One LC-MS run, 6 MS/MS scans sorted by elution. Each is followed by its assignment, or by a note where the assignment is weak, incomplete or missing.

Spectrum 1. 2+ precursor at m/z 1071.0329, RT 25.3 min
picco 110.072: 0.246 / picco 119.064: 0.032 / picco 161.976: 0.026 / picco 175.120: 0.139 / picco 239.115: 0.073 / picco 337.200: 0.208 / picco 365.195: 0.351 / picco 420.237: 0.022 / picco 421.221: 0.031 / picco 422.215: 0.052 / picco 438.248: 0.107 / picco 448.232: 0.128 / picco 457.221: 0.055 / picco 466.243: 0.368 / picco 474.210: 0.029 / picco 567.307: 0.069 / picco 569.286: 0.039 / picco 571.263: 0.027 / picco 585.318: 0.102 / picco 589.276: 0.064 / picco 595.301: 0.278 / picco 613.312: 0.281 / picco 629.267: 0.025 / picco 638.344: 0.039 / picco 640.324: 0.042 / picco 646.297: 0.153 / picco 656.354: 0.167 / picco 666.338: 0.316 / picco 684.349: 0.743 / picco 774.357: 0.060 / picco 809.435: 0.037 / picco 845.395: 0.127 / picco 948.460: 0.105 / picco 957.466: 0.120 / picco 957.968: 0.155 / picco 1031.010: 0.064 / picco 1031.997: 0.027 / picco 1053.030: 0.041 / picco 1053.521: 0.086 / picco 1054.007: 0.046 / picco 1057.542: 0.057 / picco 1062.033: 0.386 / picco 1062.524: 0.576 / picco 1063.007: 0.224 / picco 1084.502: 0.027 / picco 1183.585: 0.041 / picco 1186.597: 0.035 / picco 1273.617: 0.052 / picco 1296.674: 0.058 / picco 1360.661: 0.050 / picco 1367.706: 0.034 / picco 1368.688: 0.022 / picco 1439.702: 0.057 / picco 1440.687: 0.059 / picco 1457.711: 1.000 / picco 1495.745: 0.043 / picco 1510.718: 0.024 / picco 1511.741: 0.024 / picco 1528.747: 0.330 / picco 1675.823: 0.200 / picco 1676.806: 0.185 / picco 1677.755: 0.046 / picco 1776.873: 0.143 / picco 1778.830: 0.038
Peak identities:
110.072,Imm-H
175.120,y1
239.115,int HT
337.200,a4
365.195,b4
438.248,a5
448.232,b5-H2O
457.221,int HTFA
466.243,b5
474.210,y3-H2O
571.263,y4-H2O
585.318,a6
589.276,y4
595.301,b6-H2O
613.312,b6
629.267,y5-NH3
646.297,y5
656.354,a7
666.338,b7-H2O
684.349,b7
774.357,y6
845.395,y7
948.460,y17-H2O^2
957.466,y17^2
957.968,y17^2 iso1
1057.542,y9
1062.033,prec-H2O^2
1062.524,prec-NH3^2
1084.502,b11
1183.585,b12
1186.597,y10
1273.617,y11
1296.674,b13
1360.661,y12
1367.706,b14
1439.702,y13-H2O
1440.687,y13-NH3
1457.711,y13
1528.747,y14
1675.823,y15
1776.873,y16
Interpretation: GGLHTFAPSSEVIAQGPW(ox)DR
Match confidence: likely
Close rivals: GGLHTFAPSSEVIAQGP(ox)WDR, unlikely
The fragments leave the site open.

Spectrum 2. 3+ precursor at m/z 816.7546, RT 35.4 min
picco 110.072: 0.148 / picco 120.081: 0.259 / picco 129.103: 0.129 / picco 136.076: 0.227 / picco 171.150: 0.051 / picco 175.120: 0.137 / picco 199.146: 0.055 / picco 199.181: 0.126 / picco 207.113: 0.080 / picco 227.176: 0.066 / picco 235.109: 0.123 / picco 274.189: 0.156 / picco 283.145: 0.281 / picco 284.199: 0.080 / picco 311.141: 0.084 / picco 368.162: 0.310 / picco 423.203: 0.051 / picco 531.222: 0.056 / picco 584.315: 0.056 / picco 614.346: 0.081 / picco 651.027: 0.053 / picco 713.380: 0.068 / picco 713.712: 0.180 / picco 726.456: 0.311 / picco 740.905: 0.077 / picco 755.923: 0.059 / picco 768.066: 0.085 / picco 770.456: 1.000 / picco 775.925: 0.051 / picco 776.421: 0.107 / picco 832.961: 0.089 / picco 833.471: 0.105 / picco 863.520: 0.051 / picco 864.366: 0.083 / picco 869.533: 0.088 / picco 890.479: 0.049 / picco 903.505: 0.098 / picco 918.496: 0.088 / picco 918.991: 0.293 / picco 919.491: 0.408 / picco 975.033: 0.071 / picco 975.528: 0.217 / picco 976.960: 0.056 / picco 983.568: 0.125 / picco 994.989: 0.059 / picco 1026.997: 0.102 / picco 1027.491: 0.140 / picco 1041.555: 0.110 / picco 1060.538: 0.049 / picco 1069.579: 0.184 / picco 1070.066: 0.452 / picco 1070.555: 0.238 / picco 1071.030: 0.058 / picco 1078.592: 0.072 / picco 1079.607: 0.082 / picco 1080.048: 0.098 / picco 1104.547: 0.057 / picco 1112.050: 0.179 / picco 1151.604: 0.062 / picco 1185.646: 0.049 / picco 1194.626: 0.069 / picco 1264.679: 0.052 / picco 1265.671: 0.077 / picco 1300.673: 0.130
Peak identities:
110.072,Imm-H
120.081,Imm-F
136.076,Imm-Y
175.120,y1
274.189,y2
283.145,a2
311.141,b2
368.162,b3
726.456,y6
775.925,y15^2
776.421,y15^2 iso1
863.520,y7
918.496,y18^2
918.991,y18^2 iso1
919.491,y18^2 iso2
975.033,y19^2
975.528,y19^2 iso1
1060.538,y21-NH3^2
1078.592,y10
1264.679,y12
1265.671,y12 iso1
Interpretation: FYGMLGDLASKADGSAHPLLEVR isolated at M+1
Match confidence: confident

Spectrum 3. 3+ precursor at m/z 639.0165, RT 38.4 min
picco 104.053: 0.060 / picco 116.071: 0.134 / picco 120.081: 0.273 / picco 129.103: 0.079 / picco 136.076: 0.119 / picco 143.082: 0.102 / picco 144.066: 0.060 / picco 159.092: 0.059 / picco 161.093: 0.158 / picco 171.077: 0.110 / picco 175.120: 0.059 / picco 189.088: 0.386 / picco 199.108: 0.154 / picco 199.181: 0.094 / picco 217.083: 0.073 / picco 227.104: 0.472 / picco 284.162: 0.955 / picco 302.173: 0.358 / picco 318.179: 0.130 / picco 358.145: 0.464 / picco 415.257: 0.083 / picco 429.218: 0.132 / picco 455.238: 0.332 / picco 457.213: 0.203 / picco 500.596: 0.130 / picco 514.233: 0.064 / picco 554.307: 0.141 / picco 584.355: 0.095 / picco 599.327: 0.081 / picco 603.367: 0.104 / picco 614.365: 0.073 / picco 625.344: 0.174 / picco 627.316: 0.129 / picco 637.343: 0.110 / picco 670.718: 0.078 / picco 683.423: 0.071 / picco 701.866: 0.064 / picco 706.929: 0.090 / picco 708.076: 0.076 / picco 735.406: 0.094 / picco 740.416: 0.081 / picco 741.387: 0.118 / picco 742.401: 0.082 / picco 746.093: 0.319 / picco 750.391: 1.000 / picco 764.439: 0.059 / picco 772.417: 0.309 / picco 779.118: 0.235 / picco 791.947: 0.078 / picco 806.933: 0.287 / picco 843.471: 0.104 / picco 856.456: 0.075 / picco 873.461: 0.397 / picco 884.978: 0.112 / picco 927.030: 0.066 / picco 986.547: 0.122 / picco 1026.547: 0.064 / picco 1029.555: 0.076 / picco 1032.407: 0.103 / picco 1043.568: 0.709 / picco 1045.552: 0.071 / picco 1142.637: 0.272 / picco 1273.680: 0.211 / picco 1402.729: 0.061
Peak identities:
104.053,Imm-M
120.081,Imm-F
129.103,y1-H2O
161.093,a2
171.077,b2-H2O
189.088,b2
199.108,int PE-CO
227.104,int PE
284.162,b3-H2O
302.173,b3
318.179,y3
358.145,int PEM
415.257,b4
455.238,y4
457.213,int PEMV
514.233,int PEMVG
554.307,y5
625.344,y6
627.316,int PEMVGL
637.343,y12^2
701.866,y13^2
741.387,y14-H2O^2
750.391,y14^2
772.417,y7
806.933,y15^2
873.461,y8
986.547,y9
1026.547,y10-NH3
1043.568,y10
1142.637,y11
1273.680,y12
1402.729,y13
Interpretation: STILPEMVGLTFAVHNGK isolated at M+1
Match confidence: confident

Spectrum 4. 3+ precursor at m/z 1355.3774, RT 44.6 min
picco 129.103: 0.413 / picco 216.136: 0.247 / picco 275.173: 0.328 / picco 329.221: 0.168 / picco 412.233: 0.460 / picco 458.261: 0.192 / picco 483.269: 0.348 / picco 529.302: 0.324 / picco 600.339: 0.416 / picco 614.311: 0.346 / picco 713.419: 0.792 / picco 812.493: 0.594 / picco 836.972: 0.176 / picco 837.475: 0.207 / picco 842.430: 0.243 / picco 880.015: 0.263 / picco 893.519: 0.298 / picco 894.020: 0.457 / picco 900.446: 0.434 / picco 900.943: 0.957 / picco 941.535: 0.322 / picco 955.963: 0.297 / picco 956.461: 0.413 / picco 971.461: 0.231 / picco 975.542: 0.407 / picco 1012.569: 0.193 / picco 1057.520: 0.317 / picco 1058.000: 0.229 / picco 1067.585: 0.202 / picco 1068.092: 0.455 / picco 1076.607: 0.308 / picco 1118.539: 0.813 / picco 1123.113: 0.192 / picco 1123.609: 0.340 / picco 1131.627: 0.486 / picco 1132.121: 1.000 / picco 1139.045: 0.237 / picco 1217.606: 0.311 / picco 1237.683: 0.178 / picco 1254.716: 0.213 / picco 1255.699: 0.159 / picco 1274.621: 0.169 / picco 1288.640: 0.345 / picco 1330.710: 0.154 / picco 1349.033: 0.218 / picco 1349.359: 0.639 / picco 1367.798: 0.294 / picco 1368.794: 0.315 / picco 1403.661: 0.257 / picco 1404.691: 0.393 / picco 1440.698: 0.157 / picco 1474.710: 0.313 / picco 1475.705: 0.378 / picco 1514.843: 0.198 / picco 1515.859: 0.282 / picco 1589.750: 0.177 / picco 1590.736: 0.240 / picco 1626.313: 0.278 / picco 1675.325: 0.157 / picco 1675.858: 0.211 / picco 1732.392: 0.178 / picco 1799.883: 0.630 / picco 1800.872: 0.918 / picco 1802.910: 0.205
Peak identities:
129.103,y1-H2O
216.136,b2
275.173,y3
329.221,b3
412.233,y4
458.261,b4
483.269,y5
529.302,b5
600.339,b6
614.311,y6
713.419,b7
812.493,b8
836.972,b16^2
837.475,b16^2 iso1
842.430,y8
893.519,b17^2
894.020,b17^2 iso1
900.446,y17^2
900.943,y17^2 iso1
941.535,b9
955.963,y18-H2O^2
956.461,y18-NH3^2
971.461,y9
1057.520,y20^2
1067.585,b20^2
1068.092,b20^2 iso1
1118.539,y10
1123.113,b21-H2O^2
1123.609,b21-NH3^2
1132.121,b21^2
1139.045,y21^2
1217.606,y11
1237.683,b12-NH3
1254.716,b12
1274.621,y24^2
1288.640,y12
1349.033,prec-NH3^3
1349.359,prec-NH3^3 iso1
1367.798,b13
1368.794,b13 iso1
1403.661,y13
1404.691,y26^2
1474.710,y14
1475.705,y14 iso1
1514.843,b14
1589.750,y15
1799.883,y17
1800.872,y17 iso1
1802.910,y34^2
Interpretation: SKIEAALVEKNALFTGLYGQQ(deam)PLDADAVFEEVMAHGAK isolated at M+2
Match confidence: likely
Close rivals: SKIEAALVEKNALFTGLYGQ(deam)QPLDADAVFEEVMAHGAK isolated at M+2, unlikely

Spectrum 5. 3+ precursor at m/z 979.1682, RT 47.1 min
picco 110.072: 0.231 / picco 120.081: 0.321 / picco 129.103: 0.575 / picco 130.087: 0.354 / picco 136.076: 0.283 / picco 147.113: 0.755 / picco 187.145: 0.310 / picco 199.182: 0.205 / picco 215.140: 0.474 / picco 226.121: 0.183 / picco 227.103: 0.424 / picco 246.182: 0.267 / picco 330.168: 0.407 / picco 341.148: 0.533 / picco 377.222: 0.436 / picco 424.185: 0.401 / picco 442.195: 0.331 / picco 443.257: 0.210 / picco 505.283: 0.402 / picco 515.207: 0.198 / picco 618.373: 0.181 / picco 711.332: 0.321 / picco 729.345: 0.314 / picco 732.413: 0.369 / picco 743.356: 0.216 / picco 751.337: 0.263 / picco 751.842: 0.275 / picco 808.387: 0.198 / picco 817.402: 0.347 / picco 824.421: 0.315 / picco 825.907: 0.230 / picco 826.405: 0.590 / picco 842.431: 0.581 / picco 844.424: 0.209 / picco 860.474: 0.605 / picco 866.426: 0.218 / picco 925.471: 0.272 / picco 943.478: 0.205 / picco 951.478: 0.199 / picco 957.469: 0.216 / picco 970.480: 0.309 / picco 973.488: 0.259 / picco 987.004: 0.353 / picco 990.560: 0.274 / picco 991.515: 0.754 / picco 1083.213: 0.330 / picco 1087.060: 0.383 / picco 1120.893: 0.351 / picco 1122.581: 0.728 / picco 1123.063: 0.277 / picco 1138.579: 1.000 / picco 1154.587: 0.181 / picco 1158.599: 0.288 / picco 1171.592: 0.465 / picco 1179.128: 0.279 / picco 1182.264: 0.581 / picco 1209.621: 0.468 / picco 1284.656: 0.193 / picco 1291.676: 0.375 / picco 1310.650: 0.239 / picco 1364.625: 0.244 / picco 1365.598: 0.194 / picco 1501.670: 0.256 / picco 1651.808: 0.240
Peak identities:
120.081,Imm-F
129.103,y1-H2O
130.087,y1-NH3
147.113,y1
187.145,a2
215.140,b2
227.103,int PE
246.182,y2
330.168,int TID
341.148,int PEN
377.222,y3
442.195,int PENT
443.257,b4
505.283,y4
618.373,y5
732.413,y6
743.356,b7
817.402,y14-NH3^2
824.421,b8-H2O
825.907,y14^2
826.405,y14^2 iso1
842.431,b8
860.474,y7
925.471,b9-H2O
943.478,b9
991.515,y8
1138.579,y9
1171.592,b11
1209.621,y10
1310.650,y11
Interpretation: ITIDGENVTLDLPENTAFMQNLQMVK isolated at M+1
Match confidence: probable
Close rivals: ITIDGENVTLDLPEN(deam)TAFMQNLQMVK, unlikely
The extra dalton could be deamidation or an isotope peak.

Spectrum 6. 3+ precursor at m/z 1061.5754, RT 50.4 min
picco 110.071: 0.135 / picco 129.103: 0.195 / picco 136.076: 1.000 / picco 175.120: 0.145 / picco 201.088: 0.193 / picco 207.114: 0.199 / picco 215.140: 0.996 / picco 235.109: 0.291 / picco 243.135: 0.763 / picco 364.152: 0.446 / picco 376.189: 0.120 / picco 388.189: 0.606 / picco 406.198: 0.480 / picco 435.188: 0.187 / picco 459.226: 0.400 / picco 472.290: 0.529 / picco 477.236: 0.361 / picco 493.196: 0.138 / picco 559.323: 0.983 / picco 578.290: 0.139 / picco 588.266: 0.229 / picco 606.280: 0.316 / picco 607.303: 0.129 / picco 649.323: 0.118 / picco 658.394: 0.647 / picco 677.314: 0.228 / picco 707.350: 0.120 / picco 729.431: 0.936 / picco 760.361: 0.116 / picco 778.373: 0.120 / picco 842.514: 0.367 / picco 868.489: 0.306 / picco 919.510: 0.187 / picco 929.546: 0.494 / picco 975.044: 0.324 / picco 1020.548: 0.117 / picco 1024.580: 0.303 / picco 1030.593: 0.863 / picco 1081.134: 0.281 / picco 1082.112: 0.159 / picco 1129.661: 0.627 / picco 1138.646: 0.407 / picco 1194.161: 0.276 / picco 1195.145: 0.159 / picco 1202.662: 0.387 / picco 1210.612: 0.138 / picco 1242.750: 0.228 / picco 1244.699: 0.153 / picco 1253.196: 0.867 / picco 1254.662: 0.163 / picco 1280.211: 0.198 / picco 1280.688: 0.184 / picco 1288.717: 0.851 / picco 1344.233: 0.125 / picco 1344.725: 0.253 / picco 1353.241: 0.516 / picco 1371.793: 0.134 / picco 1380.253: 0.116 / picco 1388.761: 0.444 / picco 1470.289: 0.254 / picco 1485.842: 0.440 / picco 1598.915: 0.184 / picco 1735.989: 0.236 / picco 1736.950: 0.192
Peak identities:
110.071,Imm-H
136.076,Imm-Y
175.120,y1
201.088,int AE
207.114,int YA-CO
215.140,a2
235.109,int YA
243.135,b2
364.152,int YAE
388.189,b3-H2O
406.198,b3
435.188,int YAEA
459.226,b4-H2O
472.290,y4
477.236,b4
559.323,y5
588.266,b5-H2O
606.280,b5
649.323,a6
658.394,y6
677.314,b6
729.431,y7
760.361,b7-H2O
778.373,b7
842.514,y8
868.489,y16^2
929.546,y9
975.044,y18^2
1024.580,y19^2
1030.593,y10
1081.134,y20^2
1129.661,y11
1138.646,y21^2
1194.161,y22-NH3^2
1202.662,y22^2
1242.750,y12
1244.699,y23-NH3^2
1253.196,y23^2
1280.211,y24-NH3^2
1288.717,y24^2
1344.233,y25-H2O^2
1344.725,y25-NH3^2
1353.241,y25^2
1371.793,y13
1380.253,y26-NH3^2
1388.761,y26^2
1470.289,y27^2
1485.842,y14
1598.915,y15
1735.989,y16
Interpretation: EIYAEATQDLVNVHINEIVTSLAVSPLSR isolated at M+1
Match confidence: confident

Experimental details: Species listed for the study: Nitratidesulfovibrio vulgaris str. Hildenborough and Methanococcus maripaludis S2. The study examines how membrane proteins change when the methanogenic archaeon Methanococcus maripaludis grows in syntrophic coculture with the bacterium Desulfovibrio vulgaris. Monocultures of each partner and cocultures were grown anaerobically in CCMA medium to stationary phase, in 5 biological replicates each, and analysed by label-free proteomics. Digested with trypsin. For these measurements the instrument was Orbitrap Exploris 480 and fragmentation was done by HCD.